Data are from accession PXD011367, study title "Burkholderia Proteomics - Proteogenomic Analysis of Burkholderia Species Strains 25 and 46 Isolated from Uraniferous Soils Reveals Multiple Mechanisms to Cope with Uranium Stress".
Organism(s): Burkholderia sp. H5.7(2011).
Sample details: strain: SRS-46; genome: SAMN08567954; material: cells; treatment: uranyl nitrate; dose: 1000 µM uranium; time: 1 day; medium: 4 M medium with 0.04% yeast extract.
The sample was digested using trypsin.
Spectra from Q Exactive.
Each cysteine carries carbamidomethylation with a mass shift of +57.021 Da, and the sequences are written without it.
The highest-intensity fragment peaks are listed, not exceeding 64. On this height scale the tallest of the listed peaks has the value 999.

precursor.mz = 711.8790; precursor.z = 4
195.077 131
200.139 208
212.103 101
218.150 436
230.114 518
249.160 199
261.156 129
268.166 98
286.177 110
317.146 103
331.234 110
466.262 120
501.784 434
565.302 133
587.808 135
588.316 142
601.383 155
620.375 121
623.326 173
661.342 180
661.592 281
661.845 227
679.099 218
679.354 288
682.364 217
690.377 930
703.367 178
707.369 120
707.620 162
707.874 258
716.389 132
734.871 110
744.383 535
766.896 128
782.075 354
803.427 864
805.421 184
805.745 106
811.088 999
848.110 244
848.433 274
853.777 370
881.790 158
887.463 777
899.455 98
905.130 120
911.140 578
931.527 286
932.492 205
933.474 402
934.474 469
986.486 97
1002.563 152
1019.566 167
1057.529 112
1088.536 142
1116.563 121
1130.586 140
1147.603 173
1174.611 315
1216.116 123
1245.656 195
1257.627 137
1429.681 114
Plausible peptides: {"IATQSLGELRQDSSLAGDAKSDAQALAK": "99%"}
Mods: none
Elemental formula: C118H202N36O45
Monoisotopic mass: 2843.4625 Da
Error: +8.6 ppm
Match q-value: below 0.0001
Stretches of unproven order: G7-E8, L9-D12, S13-L15, G17-D18, D22-A25, A27-K28
Annotation:
195.077 131 = ?
200.139 208 = y2-18
212.103 101 = internal-TQ-18
218.150 436 = y2
230.114 518 = internal-TQ
249.160 199 = ?
261.156 129 = ?
268.166 98 = b3-18
286.177 110 = b3
317.146 103 = internal-TQS
331.234 110 = y3
466.262 120 = y9^2+
501.784 434 = y10^2+
565.302 133 = ?
587.808 135 = y12^2+
588.316 142 = ?
601.383 155 = ?
620.375 121 = ?
623.326 173 = y13^2+
661.342 180 = ?
661.592 281 = ?
661.845 227 = ?
679.099 218 = ?
679.354 288 = ?
682.364 217 = y20^3+
690.377 930 = ?
703.367 178 = ?
707.369 120 = precursor-18^4+
707.620 162 = precursor-17^4+
707.874 258 = precursor-17^4+ iso1
716.389 132 = y7
734.871 110 = b14-18^2+
744.383 535 = y22^3+
766.896 128 = y16^2+
782.075 354 = y23^3+
803.427 864 = y8
805.421 184 = ?
805.745 106 = ?
811.088 999 = y24^3+
848.110 244 = ?
848.433 274 = ?
853.777 370 = y25^3+
881.790 158 = ?
887.463 777 = y26^3+
899.455 98 = ?
905.130 120 = ?
911.140 578 = y27^3+
931.527 286 = y9
932.492 205 = ?
933.474 402 = ?
934.474 469 = ?
986.486 97 = ?
1002.563 152 = y10
1019.566 167 = ?
1057.529 112 = ?
1088.536 142 = ?
1116.563 121 = ?
1130.586 140 = ?
1147.603 173 = ?
1174.611 315 = y12
1216.116 123 = y24^2+
1245.656 195 = y13
1257.627 137 = b25^2+
1429.681 114 = ?